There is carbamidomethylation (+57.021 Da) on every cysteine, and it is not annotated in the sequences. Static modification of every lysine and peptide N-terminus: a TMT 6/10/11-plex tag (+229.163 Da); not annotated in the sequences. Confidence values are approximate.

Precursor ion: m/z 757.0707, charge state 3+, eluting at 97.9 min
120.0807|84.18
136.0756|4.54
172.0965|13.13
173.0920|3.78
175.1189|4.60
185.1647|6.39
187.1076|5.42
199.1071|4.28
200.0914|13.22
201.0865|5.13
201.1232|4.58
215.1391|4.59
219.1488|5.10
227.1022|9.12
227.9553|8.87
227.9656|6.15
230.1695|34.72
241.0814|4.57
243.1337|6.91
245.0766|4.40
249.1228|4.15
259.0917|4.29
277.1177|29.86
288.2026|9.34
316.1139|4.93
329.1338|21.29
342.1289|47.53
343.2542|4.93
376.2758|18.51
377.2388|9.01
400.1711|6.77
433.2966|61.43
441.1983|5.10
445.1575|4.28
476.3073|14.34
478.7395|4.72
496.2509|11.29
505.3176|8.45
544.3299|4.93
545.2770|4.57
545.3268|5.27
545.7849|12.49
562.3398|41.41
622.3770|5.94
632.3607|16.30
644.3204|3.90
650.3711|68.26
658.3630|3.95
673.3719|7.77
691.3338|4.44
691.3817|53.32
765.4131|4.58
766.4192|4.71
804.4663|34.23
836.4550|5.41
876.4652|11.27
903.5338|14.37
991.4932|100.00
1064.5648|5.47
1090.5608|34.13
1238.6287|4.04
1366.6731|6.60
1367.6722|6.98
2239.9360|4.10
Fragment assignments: 376.28 = y(1)+, 433.30 = y(2)+, 562.34 = y(3)+, 691.38 = y(4)+, 804.47 = y(5)+, 903.53 = y(6)+, 377.24 = b(1)+, 476.31 = b(2)+, 650.37 = b(4)+, 876.47 = b(6)+, 991.49 = b(7)+, 1090.56 = b(8)+, 1366.67 = b(10)+, 544.33 = y(3)-H2O+, 673.37 = y(4)-H2O+, 545.33 = b(3)-H2O+, 632.36 = b(4)-H2O+, 622.38 = a(4)+, 187.11 = VS internal, 199.11 = PE-CO internal, 215.14 = IE-CO internal, 227.10 = PE internal, 241.08 = EE-H2O internal, 243.13 = IE internal, 245.08 = ED internal, 249.12 = FE-CO internal, 259.09 = EE internal, 277.12 = FE internal, 316.11 = EEG internal, 342.13 = PED internal, 441.20 = PEDV internal, 120.08 = imm(F), 230.17 = cleaved tag, 1367.67 = b(10)+ 13C
Proposed peptides: {"FVSSPEDVFEVIEEGK": "very high, 99%"}
Modifications: only the fixed ones
Molecular formula: C98[13C]8H163N19[15N]2O33
Theoretical neutral mass: 2268.1931 Da
Error: -1.3 ppm
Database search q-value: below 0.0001
Neutral mass: 2268.190 Da
Stretches of unproven order: P5-E6, F9-E10

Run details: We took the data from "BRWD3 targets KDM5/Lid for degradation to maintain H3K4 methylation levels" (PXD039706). Material from Drosophila melanogaster was analysed. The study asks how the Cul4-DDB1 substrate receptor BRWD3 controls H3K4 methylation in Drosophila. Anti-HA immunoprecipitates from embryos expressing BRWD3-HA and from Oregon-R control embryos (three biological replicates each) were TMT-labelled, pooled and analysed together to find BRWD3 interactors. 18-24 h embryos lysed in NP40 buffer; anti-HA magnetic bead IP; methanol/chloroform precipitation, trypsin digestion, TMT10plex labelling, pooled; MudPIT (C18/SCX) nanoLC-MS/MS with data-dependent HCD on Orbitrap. Sample details: material: embryos; time: 18-24 h after egg laying; extract: anti-HA immunoprecipitation; mixed conditions: BRWD3-HA IP and Oregon-R control IP, 3 replicates each. Proteins were proteolysed with trypsin. The measurements used Orbitrap Fusion as the mass spectrometer and HCD for fragmentation.